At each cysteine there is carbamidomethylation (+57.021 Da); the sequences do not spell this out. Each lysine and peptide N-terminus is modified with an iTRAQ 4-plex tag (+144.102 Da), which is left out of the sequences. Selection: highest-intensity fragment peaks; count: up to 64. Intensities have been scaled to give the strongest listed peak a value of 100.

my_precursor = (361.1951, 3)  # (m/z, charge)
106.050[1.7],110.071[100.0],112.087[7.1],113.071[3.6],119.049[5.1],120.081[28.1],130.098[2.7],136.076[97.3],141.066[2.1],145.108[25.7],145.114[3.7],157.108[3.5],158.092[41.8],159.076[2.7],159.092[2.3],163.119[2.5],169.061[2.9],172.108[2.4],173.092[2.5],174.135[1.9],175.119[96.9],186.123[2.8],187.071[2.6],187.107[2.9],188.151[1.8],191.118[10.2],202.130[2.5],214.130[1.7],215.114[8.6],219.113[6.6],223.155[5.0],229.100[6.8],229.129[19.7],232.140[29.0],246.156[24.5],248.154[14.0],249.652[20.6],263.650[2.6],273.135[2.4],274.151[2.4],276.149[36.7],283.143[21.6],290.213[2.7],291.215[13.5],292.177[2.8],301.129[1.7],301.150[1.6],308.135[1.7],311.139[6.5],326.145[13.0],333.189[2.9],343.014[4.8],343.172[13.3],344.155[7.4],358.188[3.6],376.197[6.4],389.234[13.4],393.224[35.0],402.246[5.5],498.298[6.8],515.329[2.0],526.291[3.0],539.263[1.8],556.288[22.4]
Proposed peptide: MLHYFAR (99%)
Molecular formula: C48[13C]3H76N13[15N]O10S | Calculated mass: 1080.5661 Da | Mass error: -2.4 ppm | Bond coverage: 6 of 6 | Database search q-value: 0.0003 | Organism: Mus musculus | Order not shown by the fragments: none
Annotated peaks:
H immonium 110.07
R-17 immonium 112.09
F immonium 120.08
Y immonium 136.08
whole tag 145.11
y1-18 157.11
y1-17 158.09
y1 175.12
int. FA-28 191.12
int. FA 219.11
y2-17 229.13
y2 246.16
a1 248.15
b3(2+) 263.65
int. HY-28 273.14
b1 276.15
int. YF-28 283.14
int. HY 301.13
int. YF 311.14
y3-17 376.20
b2 389.23
y3 393.22
a3 498.30
b3 526.29
y4-17 539.26
y4 556.29

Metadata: Organism(s): Mus musculus. Sample conditions: material: sperm; itraq mix: Cmtm4 knockout and wild type. The proteins were cleaved with trypsin. Instrument: Q Exactive.